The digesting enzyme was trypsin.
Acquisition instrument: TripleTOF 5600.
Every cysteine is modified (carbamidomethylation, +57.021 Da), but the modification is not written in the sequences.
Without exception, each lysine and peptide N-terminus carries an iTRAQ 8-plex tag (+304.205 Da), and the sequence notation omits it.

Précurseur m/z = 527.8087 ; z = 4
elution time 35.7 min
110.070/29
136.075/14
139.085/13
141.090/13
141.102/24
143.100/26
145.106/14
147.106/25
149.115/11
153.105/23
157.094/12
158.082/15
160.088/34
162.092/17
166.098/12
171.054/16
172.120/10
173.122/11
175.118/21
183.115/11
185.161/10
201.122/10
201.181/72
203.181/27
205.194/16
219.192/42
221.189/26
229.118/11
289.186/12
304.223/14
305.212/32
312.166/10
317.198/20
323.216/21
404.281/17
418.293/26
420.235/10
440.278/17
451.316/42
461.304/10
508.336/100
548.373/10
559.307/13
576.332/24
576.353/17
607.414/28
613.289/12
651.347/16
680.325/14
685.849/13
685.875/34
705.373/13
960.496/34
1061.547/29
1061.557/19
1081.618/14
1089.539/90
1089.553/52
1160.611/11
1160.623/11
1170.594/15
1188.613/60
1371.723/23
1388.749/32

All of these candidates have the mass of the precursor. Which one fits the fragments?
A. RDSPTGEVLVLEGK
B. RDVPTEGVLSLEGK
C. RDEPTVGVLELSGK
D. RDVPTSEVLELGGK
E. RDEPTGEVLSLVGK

RDEPTGEVLSLVGK (E). Ion types: b and y; matched: 3 for A, 3 for B, 4 for C, 3 for D and 10 for E.

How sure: confident
Fragment matches: 451.316 y1 +K; 508.336 y2 +G; 607.414 y3 +V; 461.304 b1 +R; 576.332 b2 +D; 705.373 b3 +E; 960.496 b6 +PTG; 1089.553 b7 +E; 1188.613 b8 +V; 651.347 b9++ +L; 1388.749 b10 +S; 559.307 b2-NH3; 1170.594 b8-H2O; 1371.723 b10-NH3; 685.875 b10-H2O++; 1061.547 a7; 1160.611 a8; 305.212 intact tag